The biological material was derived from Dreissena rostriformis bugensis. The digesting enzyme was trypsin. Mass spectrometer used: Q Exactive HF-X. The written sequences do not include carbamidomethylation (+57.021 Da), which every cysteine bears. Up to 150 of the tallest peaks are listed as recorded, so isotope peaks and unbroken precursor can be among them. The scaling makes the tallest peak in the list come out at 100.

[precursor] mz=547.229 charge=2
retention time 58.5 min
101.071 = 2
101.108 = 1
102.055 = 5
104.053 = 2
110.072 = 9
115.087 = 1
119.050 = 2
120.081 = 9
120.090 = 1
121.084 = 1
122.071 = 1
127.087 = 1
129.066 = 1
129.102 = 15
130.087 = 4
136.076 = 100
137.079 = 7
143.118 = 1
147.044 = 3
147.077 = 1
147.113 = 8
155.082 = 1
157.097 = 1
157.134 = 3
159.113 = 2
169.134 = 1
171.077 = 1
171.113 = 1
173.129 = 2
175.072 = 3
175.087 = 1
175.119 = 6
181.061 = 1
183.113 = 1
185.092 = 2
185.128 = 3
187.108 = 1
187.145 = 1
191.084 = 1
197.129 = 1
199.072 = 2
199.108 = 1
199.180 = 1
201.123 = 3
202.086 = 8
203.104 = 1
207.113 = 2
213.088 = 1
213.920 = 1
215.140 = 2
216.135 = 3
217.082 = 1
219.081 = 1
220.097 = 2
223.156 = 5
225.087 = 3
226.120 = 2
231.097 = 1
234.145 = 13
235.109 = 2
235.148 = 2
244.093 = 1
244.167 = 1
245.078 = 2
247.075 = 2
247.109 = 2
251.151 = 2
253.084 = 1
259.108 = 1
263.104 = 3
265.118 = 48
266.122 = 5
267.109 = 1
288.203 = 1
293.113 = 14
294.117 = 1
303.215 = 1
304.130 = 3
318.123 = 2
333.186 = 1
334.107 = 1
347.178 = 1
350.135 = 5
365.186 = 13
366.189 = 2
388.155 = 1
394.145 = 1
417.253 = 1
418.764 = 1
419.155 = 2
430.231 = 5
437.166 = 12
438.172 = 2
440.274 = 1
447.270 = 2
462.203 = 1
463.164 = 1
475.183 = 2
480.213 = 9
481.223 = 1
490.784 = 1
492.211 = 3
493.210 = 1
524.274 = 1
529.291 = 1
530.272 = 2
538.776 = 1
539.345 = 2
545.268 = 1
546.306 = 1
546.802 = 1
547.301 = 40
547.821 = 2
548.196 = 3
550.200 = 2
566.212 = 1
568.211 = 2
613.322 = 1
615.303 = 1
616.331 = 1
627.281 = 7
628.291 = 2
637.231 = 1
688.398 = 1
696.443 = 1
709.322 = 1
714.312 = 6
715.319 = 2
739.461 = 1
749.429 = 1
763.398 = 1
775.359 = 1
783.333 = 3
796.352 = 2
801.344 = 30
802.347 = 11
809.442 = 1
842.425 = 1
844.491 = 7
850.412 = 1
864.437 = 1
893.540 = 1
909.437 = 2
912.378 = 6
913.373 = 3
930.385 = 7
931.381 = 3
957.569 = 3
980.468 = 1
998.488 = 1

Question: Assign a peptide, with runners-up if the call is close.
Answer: YESSFDMSK (secure, 99%)

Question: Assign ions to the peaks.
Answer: immonium K = 101.108 | immonium E = 102.055 | immonium M = 104.053 | immonium F = 120.081 | immonium F isotope = 121.084 | y1-H2O+ = 129.102 | y1-NH3+ = 130.087 | immonium Y = 136.076 | immonium Y isotope = 137.079 | internal-SS-CO = 147.077 | y1+ = 147.113 | internal-SS = 175.072 | internal-MS-CO = 191.084 | internal-ES-H2O = 199.072 | internal-SF-CO = 207.113 | y2-H2O+ = 216.135 | internal-ES = 217.082 | internal-MS = 219.081 | y2+ = 234.145 | internal-SF = 235.109 | y2+ isotope = 235.148 | internal-DM = 247.075 | internal-FD = 263.104 | a2+ = 265.118 | a2+ isotope = 266.122 | b2+ = 293.113 | b2+ isotope = 294.117 | internal-DMS = 334.107 | y3-H2O+ = 347.178 | internal-SFD = 350.135 | y3+ = 365.186 | y3+ isotope = 366.189 | internal-FDM = 394.145 | internal-SSFD = 437.166 | internal-SSFD isotope = 438.172 | y4-H2O+ = 462.203 | y4+ = 480.213 | y5+ = 627.281 | y6+ = 714.312 | y6+ isotope = 715.319 | y7-H2O+ = 783.333 | y7+ = 801.344 | y7+ isotope = 802.347 | y8-H2O+ = 912.378 | y8+ = 930.385 | y8+ isotope = 931.381

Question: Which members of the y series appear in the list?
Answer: y1, y2, y3, y4, y5, y6, y7 and y8.

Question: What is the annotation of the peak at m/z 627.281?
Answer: The signal at m/z 627.281 corresponds to y5+, namely the last 5 residues (FDMSK), charge 1+.

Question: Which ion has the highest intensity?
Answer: At m/z 136.076 the ion is immonium Y, which denotes the immonium ion of tyrosine.

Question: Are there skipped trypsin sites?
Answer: None present.